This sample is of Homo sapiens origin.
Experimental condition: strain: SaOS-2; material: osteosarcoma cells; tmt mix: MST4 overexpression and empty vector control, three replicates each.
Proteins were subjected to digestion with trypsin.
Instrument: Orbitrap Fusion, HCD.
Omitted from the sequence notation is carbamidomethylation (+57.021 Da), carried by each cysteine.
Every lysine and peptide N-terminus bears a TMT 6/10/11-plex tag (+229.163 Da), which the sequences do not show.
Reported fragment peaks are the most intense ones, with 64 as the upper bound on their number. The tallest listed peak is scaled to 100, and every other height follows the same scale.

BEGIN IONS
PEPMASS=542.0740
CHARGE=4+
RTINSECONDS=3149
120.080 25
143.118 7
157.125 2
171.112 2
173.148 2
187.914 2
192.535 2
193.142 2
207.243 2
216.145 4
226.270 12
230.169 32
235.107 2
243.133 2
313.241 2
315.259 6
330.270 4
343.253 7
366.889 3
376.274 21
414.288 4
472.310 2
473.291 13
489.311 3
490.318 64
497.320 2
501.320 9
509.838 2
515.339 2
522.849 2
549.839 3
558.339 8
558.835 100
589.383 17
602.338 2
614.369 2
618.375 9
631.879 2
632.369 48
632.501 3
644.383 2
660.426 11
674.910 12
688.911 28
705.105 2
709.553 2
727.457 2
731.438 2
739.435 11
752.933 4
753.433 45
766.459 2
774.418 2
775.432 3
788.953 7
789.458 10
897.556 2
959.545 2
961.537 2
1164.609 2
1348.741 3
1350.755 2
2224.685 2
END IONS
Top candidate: IATEKDFLEAVNK, probability 0.99
PTMs: only the fixed ones; Calculated mass: 2164.2712 Da; Error: -2.0 ppm; Explained intensity: 79%; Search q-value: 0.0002; Protein's organism: Homo sapiens
What each peak is:
b6^2+ 558.835
y2 490.318
b7^2+ 632.369
b9^2+ 753.433
intact tag 230.169
b8^2+ 688.911
immonium F 120.080
y1 376.274
y3 589.383
y2-17 473.291
y4 660.426
y5 789.458
b5^2+ 501.320
int. AV-28 143.118
b1 343.253
b10^2+ 788.953
a1 315.259
y9-17^2+ 752.933
b2 414.288
b6-18^2+ 549.839
b3 515.339
b4 644.383
b3-18 497.320
int. LE 243.133
y2-18 472.310
int. AV 171.112